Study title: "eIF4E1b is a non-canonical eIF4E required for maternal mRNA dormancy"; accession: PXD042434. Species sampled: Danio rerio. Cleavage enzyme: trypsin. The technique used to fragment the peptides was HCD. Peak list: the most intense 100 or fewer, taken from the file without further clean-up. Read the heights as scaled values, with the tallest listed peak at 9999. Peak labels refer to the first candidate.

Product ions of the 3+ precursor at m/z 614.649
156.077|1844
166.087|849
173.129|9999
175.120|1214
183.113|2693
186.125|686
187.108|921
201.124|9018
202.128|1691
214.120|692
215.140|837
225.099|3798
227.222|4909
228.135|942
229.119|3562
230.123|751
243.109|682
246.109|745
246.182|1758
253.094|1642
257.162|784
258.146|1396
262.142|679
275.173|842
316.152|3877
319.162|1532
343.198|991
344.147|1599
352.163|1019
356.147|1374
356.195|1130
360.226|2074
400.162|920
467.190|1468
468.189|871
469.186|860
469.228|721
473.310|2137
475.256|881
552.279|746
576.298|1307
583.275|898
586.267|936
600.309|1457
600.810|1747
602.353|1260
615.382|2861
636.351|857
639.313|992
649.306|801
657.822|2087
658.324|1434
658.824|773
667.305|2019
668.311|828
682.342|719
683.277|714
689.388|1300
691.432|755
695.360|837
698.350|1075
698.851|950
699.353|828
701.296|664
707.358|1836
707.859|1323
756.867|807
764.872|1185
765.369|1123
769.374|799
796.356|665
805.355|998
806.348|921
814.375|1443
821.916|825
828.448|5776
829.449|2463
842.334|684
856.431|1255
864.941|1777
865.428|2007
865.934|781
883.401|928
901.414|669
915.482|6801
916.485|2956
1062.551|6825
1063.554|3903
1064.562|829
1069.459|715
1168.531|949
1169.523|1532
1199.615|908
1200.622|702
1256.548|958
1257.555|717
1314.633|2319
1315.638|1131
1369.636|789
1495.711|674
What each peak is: 173.129 = a(2), 183.113 = b(2)-H2O, 186.125 = NV-CO internal, 201.124 = b(2), 202.128 = b(2) isotope, 214.120 = NV internal, 225.099 = N[Deamidated]H-CO internal, 228.135 = LN internal, 229.119 = LD internal, 230.123 = LD internal isotope, 246.182 = y(2), 253.094 = N[Deamidated]H internal, 316.152 = SLD internal, 343.198 = y(3)-NH3, 352.163 = VN[Deamidated]H internal, 356.147 = PEE internal, 360.226 = y(3), 400.162 = N[Deamidated]HF internal, 467.190 = DVN[Deamidated]H internal, 469.228 = PEEL internal, 473.310 = y(4), 583.275 = PEELN internal, 600.309 = y(10)++, 600.810 = y(10)++ isotope, 602.353 = y(5), 649.306 = y(11)-NH3++, 657.822 = y(11)++, 658.324 = y(11)++ isotope, 658.824 = y(11)++ 2nd isotope, 682.342 = PEELNV internal, 698.350 = y(12)-H2O++, 698.851 = y(12)-H2O++ isotope, 699.353 = y(12)-H2O++ 2nd isotope, 707.358 = y(12)++, 707.859 = y(12)++ isotope, 764.872 = y(13)++, 765.369 = y(13)++ isotope, 828.448 = y(7), 829.449 = y(7) isotope, 915.482 = y(8), 916.485 = y(8) isotope, 1062.551 = y(9), 1063.554 = y(9) isotope, 1064.562 = y(9) 2nd isotope, 1199.615 = y(10), 1200.622 = y(10) isotope, 1314.633 = y(11), 1315.638 = y(11) isotope, 1369.636 = b(12)
Top candidate: ISLDVN[Deamidated]HFSPEELNVK
Reliability: very high
PTMs: deamidation on N6
Elemental formula: C82H128N20O28
Calculated mass: 1840.9207 Da
Explained intensity: 65%
Backbone bonds with an ion: 12 of 15
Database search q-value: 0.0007
Protein match: Heat shock protein beta-1 (hspb1, A4VAK4)
Organism: Danio rerio
Residues the ladder does not order: I1-S2, P10-E11, V15-K16